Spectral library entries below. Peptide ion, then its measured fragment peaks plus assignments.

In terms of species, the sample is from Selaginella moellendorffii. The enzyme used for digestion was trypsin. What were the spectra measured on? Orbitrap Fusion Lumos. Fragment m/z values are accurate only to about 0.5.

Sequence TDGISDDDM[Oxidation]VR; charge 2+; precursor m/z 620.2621
```text
> peak 274.12 10.1 (b3 or y2)
> peak 359.25 12.0 (a4)
> peak 419.34 12.5
> peak 473.26 9.9
> peak 490.40 10.3
> peak 526.72 11.4
> peak 562.64 17.0
> peak 563.51 8.7
> peak 571.11 15.5
> peak 572.05 11.0
> peak 584.38 9.3
> peak 586.22 8.2
> peak 588.61 14.4
> peak 589.54 10.4
> peak 593.59 12.9
> peak 598.20 14.0
> peak 600.03 10.9
> peak 601.62 30.2
> peak 602.51 57.6
> peak 603.49 31.2
> peak 604.36 9.0
> peak 605.32 10.8
> peak 606.23 10.7
> peak 607.59 17.8
> peak 608.59 9.3
> peak 609.21 14.5
> peak 610.23 16.9
> peak 611.17 100.0 (precursor-H2O^2)
> peak 611.95 41.5
> peak 651.25 12.1 (y5)
> peak 684.70 8.9
> peak 729.84 12.5
> peak 736.05 10.5
> peak 766.50 16.4 (y6)
> peak 777.77 8.1
> peak 836.79 8.8
> peak 853.50 78.4 (y7)
> peak 854.57 26.3 (y7 isotope)
> peak 966.70 10.2 (y8 or b9)
> peak 1023.81 10.2
```
Chance of being right: 0.99